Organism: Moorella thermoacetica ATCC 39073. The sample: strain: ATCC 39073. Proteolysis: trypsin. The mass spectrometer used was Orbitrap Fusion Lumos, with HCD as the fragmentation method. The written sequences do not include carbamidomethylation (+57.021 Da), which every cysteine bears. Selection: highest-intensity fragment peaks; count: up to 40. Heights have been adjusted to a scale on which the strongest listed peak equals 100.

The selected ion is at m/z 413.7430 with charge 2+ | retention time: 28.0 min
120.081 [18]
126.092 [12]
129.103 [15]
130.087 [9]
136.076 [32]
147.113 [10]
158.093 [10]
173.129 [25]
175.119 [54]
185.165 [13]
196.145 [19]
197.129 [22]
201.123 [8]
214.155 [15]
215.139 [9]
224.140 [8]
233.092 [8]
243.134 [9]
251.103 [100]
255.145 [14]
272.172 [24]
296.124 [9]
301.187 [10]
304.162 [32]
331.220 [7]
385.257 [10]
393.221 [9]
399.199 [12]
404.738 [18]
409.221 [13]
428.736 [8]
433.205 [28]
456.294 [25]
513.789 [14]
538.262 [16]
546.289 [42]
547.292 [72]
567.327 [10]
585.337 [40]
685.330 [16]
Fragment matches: 175.119 y1, 272.172 y2, 385.257 y3, 456.294 y4, 585.337 y5, 158.093 y1-NH3, 255.145 y2-NH3, 567.327 y5-H2O, 224.140 b2-H2O, 214.155 a2, 404.738 precursor-H2O²⁺
ID: QLEALPR, 99%
Mods: none
Chemical formula: C36H63N11O11
Calculated mass: 825.4709 Da
Mass error: +0.7 ppm
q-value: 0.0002
Residues the ladder does not order: Q1-L2